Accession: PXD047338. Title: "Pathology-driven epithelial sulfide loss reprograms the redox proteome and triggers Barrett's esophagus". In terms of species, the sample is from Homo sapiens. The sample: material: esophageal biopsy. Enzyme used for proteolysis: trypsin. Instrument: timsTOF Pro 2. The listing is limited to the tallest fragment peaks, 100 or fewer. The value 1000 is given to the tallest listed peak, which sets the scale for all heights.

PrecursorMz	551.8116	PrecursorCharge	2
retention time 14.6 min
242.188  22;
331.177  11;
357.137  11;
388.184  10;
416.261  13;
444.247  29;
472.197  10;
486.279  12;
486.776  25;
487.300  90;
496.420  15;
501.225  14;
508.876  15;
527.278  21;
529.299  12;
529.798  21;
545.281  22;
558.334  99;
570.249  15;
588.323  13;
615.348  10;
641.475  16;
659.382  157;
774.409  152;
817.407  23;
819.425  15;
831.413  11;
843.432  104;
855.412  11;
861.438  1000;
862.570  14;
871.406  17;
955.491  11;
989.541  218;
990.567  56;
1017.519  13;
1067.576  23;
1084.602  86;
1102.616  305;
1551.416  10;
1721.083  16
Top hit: LKSDTAAAAVR, probability 99%
Chemical formula: C46H83N15O16; Monoisotopic mass: 1101.6142 Da; Precursor error: -5.1 ppm; Share of listed intensity explained: 80%; Bonds covered: 7 of 10; From protein: Ubiquitin-like modifier-activating enzyme 1 (UBA1, P22314); Location: 527-537; Species: Homo sapiens; Measured neutral mass: 1101.609 Da; Residues whose order the peaks leave open: A8-R11
Marked peaks:
b2: 242.188
y4: 416.261
b4: 444.247
y5: 487.300
b5-18: 527.278
y6: 558.334
y7: 659.382
y8: 774.409
y9-18: 843.432
y9: 861.438
y10: 989.541
prec: 1102.616